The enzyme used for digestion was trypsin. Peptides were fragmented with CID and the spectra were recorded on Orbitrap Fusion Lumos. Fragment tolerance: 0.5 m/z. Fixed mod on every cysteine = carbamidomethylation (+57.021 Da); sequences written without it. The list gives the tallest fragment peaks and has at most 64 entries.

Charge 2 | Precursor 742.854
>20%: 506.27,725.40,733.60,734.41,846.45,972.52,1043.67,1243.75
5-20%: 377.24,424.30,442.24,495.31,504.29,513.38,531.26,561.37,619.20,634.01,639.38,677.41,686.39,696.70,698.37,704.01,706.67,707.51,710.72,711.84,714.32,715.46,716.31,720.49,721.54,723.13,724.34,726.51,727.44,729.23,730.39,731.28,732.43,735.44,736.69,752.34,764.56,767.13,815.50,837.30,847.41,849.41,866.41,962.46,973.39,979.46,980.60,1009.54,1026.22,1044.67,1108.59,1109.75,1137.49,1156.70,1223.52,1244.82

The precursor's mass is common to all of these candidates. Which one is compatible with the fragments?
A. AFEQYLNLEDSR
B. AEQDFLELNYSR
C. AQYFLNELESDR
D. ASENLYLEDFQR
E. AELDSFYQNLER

Option A. b and y ions that find a matching peak: 15 for A, 4 for B, 8 for C, 1 for D and 2 for E.

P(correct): 99%
Labelled peaks:
* 377.24 = y3
* 506.27 = y4
* 619.20 = y5
* 634.01 = y10²⁺
* 639.38 = b5
* 698.37 = y11-H2O²⁺
* 707.51 = y11²⁺
* 752.34 = b6
* 846.45 = y7
* 847.41 = y7 isotope
* 849.41 = b7-NH3
* 866.41 = b7
* 962.46 = b8-NH3
* 979.46 = b8
* 1009.54 = y8
* 1108.59 = b9
* 1109.75 = b9 isotope
* 1223.52 = b10